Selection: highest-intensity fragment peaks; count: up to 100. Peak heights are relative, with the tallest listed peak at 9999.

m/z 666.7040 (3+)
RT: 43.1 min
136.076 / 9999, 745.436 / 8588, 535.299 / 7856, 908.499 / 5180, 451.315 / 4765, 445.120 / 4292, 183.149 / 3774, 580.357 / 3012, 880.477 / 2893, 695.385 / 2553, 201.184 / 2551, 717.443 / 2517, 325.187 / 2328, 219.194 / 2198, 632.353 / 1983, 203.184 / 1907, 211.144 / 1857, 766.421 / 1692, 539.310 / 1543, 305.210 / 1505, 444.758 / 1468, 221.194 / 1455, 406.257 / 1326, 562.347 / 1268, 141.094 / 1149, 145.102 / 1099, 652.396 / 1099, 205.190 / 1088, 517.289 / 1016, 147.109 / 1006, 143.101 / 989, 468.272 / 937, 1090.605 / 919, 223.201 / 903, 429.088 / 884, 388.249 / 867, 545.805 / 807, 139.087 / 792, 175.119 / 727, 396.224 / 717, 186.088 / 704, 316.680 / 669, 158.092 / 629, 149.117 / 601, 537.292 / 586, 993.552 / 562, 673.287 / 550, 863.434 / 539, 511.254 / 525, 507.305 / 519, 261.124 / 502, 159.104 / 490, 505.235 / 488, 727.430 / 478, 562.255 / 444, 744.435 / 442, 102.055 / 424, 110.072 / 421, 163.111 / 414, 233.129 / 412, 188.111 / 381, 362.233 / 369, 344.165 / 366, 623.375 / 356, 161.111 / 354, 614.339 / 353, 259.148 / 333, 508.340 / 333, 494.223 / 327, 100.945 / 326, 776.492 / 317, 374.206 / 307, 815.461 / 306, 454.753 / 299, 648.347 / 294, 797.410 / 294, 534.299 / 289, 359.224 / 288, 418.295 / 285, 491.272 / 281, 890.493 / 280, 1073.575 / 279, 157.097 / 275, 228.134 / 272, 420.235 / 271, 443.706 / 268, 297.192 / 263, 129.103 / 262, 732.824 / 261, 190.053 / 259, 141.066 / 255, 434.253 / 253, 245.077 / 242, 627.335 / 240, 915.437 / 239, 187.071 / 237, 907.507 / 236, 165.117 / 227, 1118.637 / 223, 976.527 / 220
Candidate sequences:
#1 [iTRAQ8plex]-TEPIYPLNADEK[iTRAQ8plex], probability 0.99
Calculated monoisotopic mass: 1997.0931 Da; Error: -1.5 ppm; Intensity explained: 63%; Measured neutral mass: 1997.090 Da; Residues whose order the peaks leave open: none
Explained peaks:
immonium E	102.055
immonium Y	136.076
int NA-CO	158.092
int PI-CO	183.149
int NA	186.088
int AD	187.071
int PI	211.144
int LN	228.134
int YP-CO	233.129
int DE	245.077
int YP	261.124
tag ion	305.210
int PLN	325.187
int PIY	374.206
int PLNA	396.224
b1	406.257
y1	451.315
a2	507.305
int PLNAD	511.254
b2-H2O	517.289
b2	535.299
y7-NH3^2+	537.292
y7^2+	545.805
y2-H2O	562.347
y2	580.357
b3-H2O	614.339
y8^2+	627.335
b3	632.353
y3	695.385
a4	717.443
b4-H2O	727.430
b4	745.436
y4	766.421
y5-NH3	863.434
b5-H2O	890.493
b5	908.499
y6-NH3	976.527
y6	993.552
y7-NH3	1073.575
y7	1090.605
b7	1118.637

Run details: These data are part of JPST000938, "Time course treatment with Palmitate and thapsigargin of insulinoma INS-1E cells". Sampled organism(s): Rattus rattus. Experimental condition: material: INS-1E insulinoma cells; strain: INS-1E. Proteolysis: trypsin. Fragmentation was carried out by HCD, with LTQ Orbitrap Velos as the instrument.